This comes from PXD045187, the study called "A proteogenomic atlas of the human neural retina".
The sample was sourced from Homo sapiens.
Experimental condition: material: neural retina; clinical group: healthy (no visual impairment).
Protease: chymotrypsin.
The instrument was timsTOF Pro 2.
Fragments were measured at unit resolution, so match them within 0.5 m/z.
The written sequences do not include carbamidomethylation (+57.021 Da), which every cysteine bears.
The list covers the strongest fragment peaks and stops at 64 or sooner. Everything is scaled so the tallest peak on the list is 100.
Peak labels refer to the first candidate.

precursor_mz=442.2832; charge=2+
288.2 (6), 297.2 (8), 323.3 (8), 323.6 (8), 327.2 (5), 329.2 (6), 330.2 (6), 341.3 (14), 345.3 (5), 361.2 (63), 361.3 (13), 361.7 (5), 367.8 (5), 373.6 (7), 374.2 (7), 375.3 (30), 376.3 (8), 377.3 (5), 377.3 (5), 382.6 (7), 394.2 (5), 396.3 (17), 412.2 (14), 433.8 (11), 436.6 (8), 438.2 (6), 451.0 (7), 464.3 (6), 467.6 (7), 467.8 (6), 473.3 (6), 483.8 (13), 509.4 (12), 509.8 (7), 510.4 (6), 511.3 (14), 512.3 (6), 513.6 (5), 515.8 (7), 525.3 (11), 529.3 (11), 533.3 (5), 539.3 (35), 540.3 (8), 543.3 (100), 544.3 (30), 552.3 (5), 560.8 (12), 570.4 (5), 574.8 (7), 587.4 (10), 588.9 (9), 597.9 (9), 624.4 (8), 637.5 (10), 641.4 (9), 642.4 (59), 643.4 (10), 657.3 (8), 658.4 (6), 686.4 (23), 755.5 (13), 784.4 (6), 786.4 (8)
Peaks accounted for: 375.3 y3 +KDL, 543.3 y5 +PA, 642.4 y6 +V, 755.5 y7 +I, 341.3 b3 +KIV, 438.2 b4 +P, 509.4 b5 +A, 637.5 b6 +K, 525.3 y5-H2O, 624.4 y6-H2O, 323.3 b3-H2O, 376.3 y3 iso1, 544.3 y5 iso1, 643.4 y6 iso1
Top candidate: KIVPAKDL
Match probability: 98%
Modifications: none; Chemical formula: C41H74N10O11; Error: -2.3 ppm; Bond coverage: 6 of 7; From protein: Microtubule-associated protein 4 (MAP4, P27816); Location: 403-410; Residues the ladder does not order: D7-L8